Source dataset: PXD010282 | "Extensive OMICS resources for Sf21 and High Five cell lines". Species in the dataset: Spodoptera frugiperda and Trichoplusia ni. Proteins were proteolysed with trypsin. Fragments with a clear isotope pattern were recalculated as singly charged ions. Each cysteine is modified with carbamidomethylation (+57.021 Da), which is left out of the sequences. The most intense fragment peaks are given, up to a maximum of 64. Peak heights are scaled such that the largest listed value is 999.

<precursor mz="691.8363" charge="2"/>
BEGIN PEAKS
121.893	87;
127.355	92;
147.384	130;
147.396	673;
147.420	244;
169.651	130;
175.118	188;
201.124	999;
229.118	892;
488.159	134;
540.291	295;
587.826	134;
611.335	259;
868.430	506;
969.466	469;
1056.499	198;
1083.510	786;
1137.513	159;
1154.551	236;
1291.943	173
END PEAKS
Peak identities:
201.12,a2+
229.12,b2+
1083.51,y9+
868.43,y7+
969.47,y8+
540.29,y4+
611.34,y5+
1154.55,y10+
175.12,y1+
1137.51,y10-NH3+
Putative peptide: DLANTEQAHLDR
Reliability: 99%
Monoisotopic mass: 1381.6586 Da
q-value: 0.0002
From protein: Uncharacterized protein LOC113508955 (LOC113508955, A0A7E5X420)
Position in protein: 165-176